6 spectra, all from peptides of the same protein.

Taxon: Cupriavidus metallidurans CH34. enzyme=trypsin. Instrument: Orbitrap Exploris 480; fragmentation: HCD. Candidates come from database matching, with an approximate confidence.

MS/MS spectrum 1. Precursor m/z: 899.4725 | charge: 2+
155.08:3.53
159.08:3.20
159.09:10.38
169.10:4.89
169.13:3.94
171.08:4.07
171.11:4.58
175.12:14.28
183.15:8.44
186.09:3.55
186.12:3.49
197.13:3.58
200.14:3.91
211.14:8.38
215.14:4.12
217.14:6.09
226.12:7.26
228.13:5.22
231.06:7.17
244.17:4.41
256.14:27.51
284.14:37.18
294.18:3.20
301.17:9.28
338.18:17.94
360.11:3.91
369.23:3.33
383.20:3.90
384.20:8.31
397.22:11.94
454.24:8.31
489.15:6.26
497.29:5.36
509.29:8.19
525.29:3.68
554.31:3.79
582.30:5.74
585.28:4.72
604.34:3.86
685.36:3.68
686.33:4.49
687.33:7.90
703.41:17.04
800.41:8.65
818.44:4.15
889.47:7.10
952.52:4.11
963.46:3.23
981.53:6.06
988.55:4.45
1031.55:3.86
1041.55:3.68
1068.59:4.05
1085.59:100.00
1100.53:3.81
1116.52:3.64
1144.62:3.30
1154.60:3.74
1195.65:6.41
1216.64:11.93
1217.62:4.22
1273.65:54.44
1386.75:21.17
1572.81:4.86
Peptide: GAPWLGMPVADVSTLQR (prob. 99%)
Peak labels: y1 at 175.12, y5 at 604.34, y6 at 703.41, y7 at 818.44, y8 at 889.47, y9 at 988.55, y10 at 1085.59, y11 at 1216.64, y12 at 1273.65, y13 at 1386.75, y14 at 1572.81, b3 at 226.12, b5 at 525.29, b6 at 582.30, y7-18 at 800.41, y13-17^2 at 685.36, a5 at 497.29, a6 at 554.31, int. AP at 169.10, int. PV-28 at 169.13, int. LG at 171.11, int. PV at 197.13, int. TL at 215.14, int. PW-28 at 256.14, int. PW at 284.14, int. PWL at 397.22, int. PWLG at 454.24, int. PWLGM at 585.28, imm W at 159.09

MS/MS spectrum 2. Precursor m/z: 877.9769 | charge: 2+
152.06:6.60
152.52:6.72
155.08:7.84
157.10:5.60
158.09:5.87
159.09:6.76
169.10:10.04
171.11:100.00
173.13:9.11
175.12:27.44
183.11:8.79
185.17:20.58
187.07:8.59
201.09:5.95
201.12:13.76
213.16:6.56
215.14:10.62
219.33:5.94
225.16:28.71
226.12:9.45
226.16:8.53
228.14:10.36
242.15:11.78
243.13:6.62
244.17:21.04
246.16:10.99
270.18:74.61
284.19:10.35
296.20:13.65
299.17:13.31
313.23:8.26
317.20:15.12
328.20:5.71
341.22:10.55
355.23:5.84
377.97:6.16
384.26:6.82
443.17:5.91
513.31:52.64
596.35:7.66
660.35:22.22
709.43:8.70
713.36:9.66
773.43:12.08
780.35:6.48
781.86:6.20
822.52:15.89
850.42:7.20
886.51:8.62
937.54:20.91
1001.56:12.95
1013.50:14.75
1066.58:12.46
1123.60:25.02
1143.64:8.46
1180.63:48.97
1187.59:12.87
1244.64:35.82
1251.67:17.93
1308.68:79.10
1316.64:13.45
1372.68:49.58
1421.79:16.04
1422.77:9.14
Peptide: VAVIGAGGEDLLM[+15.9949]PVAAR (prob. 99%)
Peak labels: y1 at 175.12, y2 at 246.16, y3 at 317.20, y5 at 513.31, y6 at 660.35, y7 at 773.43, y8 at 886.51, y9 at 1001.56, y11 at 1187.59, y12 at 1244.64, y14 at 1372.68, b2 at 171.11, b3 at 270.18, y1-17 at 158.09, y6-64 at 596.35, y7-64 at 709.43, y8-64 at 822.52, y11-64 at 1123.60, y12-64 at 1180.63, y13-64 at 1251.67, y14-64 at 1308.68, int. VI-28 at 185.17, int. GE at 187.07, int. VI at 213.16, int. IGA at 242.15, int. AVI at 284.19, int. IGAG at 299.17, int. AVIG at 341.22

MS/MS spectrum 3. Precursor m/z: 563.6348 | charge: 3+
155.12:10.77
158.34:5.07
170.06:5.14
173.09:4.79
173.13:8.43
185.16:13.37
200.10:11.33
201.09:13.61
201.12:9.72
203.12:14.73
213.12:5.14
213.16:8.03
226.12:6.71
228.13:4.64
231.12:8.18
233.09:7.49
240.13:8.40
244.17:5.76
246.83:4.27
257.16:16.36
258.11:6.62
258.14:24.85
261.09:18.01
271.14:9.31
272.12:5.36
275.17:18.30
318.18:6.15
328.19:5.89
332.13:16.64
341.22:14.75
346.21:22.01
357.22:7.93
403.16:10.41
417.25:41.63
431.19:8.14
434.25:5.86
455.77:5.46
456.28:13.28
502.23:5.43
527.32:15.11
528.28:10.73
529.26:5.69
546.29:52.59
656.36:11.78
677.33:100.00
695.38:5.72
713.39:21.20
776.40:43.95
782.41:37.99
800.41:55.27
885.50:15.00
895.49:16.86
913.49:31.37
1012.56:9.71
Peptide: KVEVAEGSLVMEAAQK (prob. 99%)
Peak labels: y2 at 275.17, y3 at 346.21, y4 at 417.25, y5 at 546.29, y6 at 677.33, y7 at 776.40, b3 at 357.22, b4 at 456.28, b5 at 527.32, b6 at 656.36, b7 at 713.39, b8 at 800.41, b9 at 913.49, b10 at 1012.56, y2-18 at 257.16, y2-17 at 258.14, y5-18 at 528.28, y5-17 at 529.26, b7-18 at 695.38, b8-18 at 782.41, b9-18 at 895.49, a9 at 885.50, int. SL-28 at 173.13, int. LV-28 at 185.16, int. AQ at 200.10, int. AE at 201.09, int. SL at 201.12, int. VM-28 at 203.12, int. LV at 213.16, int. VM at 231.12, int. ME-28 at 233.09, int. ME at 261.09, int. AAQ at 271.14, int. EAA at 272.12, int. MEA at 332.13, int. MEAA at 403.16, int. VMEA at 431.19

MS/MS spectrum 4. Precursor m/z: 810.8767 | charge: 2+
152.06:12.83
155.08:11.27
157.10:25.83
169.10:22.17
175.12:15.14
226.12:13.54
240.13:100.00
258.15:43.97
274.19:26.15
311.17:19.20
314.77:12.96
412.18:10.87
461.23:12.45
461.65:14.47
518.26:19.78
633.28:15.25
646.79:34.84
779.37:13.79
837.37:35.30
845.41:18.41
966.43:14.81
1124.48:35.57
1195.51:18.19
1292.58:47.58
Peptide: GVTAPAGTEGFDGGDAAK (prob. 99%)
Peak labels: y5 at 461.23, y6 at 518.26, y7 at 633.28, y9 at 837.37, y10 at 966.43, y12 at 1124.48, y13 at 1195.51, y14 at 1292.58, y14^2 at 646.79, b2 at 157.10, b3 at 258.15, b3-18 at 240.13, b4-18 at 311.17, int. AP at 169.10

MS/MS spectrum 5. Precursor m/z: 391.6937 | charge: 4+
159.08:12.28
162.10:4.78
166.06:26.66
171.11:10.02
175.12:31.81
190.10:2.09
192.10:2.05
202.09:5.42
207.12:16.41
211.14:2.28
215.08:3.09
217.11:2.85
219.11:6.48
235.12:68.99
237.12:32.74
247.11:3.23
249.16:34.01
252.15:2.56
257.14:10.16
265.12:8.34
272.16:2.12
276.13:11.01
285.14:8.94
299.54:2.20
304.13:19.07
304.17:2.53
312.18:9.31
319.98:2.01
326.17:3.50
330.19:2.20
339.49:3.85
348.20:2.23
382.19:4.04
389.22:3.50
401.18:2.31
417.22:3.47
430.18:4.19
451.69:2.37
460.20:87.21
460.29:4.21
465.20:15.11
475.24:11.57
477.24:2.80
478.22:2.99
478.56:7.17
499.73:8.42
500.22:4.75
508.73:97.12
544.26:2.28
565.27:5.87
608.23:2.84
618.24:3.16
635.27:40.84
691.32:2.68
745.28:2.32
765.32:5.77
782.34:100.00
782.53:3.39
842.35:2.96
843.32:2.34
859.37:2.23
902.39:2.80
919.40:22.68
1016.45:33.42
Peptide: LGTYIPHFC[+57.0215]YHR (prob. 99%)
Peak labels: y1 at 175.12, y2 at 312.18, y3 at 475.24, y4 at 635.27, y5 at 782.34, y6 at 919.40, y6^2 at 460.20, y7 at 1016.45, y7^2 at 508.73, y7^3 at 339.49, y8^2 at 565.27, b2 at 171.11, b3 at 272.16, y4-17 at 618.24, y5-17 at 765.32, y6-17^2 at 451.69, y7-17^2 at 500.22, b4-18 at 417.22, int. GT at 159.08, int. PH-28 at 207.12, int. IP at 211.14, int. PH at 235.12, int. TY-28 at 237.12, int. TY-18 at 247.11, int. HF-28 at 257.14, int. TY at 265.12, int. HF at 285.14, int. IPH at 348.20, int. PHF at 382.19, int. HFC[+57.0215]Y at 608.23

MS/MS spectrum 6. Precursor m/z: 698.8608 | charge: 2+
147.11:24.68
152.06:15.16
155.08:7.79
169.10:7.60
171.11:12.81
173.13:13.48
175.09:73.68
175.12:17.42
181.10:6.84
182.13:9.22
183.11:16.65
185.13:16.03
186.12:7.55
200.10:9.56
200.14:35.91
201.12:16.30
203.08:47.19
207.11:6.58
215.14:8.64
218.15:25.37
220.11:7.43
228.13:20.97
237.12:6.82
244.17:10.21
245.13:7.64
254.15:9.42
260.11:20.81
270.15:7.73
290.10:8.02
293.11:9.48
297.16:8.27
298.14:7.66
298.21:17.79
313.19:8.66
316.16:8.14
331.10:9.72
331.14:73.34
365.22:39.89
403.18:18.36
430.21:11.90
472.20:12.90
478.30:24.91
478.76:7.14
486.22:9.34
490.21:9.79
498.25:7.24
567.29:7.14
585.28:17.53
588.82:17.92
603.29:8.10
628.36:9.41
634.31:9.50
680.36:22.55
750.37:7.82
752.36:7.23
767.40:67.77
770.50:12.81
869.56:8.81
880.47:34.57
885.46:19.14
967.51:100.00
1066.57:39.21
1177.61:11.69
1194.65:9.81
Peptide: AMQVSLSSDLFAK (prob. 99%)
Peak labels: y1 at 147.11, y2 at 218.15, y3 at 365.22, y4 at 478.30, y6 at 680.36, y7 at 767.40, y8 at 880.47, y9 at 967.51, b2 at 203.08, b3 at 331.14, b4 at 430.21, y2-18 at 200.14, y2-17 at 201.12, y7-17 at 750.37, y11-17 at 1177.61, y11-18^2 at 588.82, a2 at 175.09, int. QV at 228.13, int. MQ at 260.11, int. SSD at 290.10, int. LSSD at 403.18

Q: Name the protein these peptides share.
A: NADH-quinone oxidoreductase (nuoG, Q1LPV7).

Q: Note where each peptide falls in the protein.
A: KVEVAEGSLVMEAAQK (10-25), LGTYIPHFCYHR (26-37), GAPWLGMPVADVSTLQR (356-372), VAVIGAGGEDLLMPVAAR (401-418), GVTAPAGTEGFDGGDAAK (442-459), AMQVSLSSDLFAK (706-718).

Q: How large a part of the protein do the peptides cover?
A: Of the 790 residues in the protein, the peptides cover 94, or 12%.